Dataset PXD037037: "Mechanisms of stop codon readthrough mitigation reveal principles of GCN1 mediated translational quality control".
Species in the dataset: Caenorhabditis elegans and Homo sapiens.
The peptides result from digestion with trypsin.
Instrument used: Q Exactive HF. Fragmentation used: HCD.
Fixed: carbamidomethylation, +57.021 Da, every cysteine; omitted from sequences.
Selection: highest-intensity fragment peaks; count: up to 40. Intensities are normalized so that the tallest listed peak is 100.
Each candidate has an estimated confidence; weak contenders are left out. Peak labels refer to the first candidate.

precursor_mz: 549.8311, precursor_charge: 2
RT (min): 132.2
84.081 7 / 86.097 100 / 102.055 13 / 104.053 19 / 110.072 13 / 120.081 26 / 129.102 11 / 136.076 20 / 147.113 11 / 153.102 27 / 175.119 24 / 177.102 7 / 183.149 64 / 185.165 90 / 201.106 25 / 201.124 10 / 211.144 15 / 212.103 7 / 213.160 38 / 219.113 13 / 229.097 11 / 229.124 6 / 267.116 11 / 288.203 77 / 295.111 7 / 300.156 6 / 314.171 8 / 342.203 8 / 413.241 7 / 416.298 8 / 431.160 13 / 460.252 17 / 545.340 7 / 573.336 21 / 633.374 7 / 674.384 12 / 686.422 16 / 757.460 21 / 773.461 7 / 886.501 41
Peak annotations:
immonium L/I	86.097
immonium E	102.055
y1	175.119
a2	185.165
b2	213.160
y2	288.203
internal VEA	300.156
internal EAL	314.171
b3	342.203
b4	413.241
y4	460.252
y5	573.336
y6	686.422
y7	757.460
y8	886.501
Sequences that fit:
  LVEALLGDLR (0.99)
Chemical formula: C49H87N13O15; Calculated mass: 1097.6445 Da; Share of listed intensity explained: 57%; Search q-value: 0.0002; Protein match: Monensin-resistant homolog 2 (mon-2, Q19338); Precursor neutral mass: 1097.648 Da; Order not fixed by the main ion series: L1-V2, G7-D8